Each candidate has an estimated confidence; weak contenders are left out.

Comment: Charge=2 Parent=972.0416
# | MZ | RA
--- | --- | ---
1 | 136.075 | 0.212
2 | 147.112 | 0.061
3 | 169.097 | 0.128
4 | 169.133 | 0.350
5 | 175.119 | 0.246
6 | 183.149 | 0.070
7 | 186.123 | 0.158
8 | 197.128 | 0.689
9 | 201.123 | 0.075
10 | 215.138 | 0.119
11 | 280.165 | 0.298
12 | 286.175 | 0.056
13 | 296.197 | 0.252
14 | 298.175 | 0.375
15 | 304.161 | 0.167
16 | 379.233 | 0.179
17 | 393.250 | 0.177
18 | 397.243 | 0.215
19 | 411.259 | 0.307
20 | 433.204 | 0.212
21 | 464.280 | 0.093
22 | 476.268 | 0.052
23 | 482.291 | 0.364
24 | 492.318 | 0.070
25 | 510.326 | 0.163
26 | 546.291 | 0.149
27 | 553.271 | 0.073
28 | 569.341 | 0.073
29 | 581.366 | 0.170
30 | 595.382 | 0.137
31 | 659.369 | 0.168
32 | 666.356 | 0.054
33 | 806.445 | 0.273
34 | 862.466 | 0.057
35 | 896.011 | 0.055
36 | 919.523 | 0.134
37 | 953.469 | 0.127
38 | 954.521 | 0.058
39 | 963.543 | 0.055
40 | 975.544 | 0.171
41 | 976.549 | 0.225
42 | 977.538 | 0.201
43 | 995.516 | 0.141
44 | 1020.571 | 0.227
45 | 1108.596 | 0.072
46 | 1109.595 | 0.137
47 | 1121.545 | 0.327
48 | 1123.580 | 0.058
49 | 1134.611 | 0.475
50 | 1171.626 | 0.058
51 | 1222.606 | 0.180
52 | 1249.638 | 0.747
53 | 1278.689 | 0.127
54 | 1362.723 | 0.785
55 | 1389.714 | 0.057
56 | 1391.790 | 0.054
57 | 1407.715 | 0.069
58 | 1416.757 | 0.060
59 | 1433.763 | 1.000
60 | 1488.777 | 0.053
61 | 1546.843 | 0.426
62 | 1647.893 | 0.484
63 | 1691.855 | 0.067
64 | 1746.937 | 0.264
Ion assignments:
175.119 y1 +R
304.161 y2 +E
433.204 y3 +E
546.291 y4 +I
659.369 y5 +L
806.445 y6 +F
919.523 y7 +L
1020.571 y8 +T
1134.611 y9 +N
1249.638 y10 +N(deam)
1362.723 y11 +L
1433.763 y12 +A
1546.843 y13 +L
1647.893 y14 +T
197.128 b2 +VP
296.197 b3 +V
397.243 b4 +T
510.326 b5 +L
581.366 b6 +A
379.233 b4-H2O
492.318 b5-H2O
169.133 a2
963.543 precursor-NH3²⁺
201.123 int(VT)
215.138 int(TL)
280.165 int(PVT-H2O)
286.175 int(TLA)
298.175 int(PVT)
411.259 int(PVTL)
595.382 int(PVTLAL)
Putative peptide: VPVTLALN(deam)NTLFLIEER [98%]
PTMs: deamidation on N8 | Chemical formula: C89H147N21O27 | Matched intensity: 69% | Protein: Aminopeptidase N (ANPEP, P15144) | Residues: 674-690 | Neutral mass: 1942.069 Da | Residues whose order the peaks leave open: V1-P2

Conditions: Species of origin: Homo sapiens. Conditions of this sample: material: lung tissue; clinical group: adjacent non-malignant lung tissue; method: nanoLC-MS/MS, Q Exactive Plus, data-dependent, label-free. Proteolysis: trypsin. Fragmented using HCD.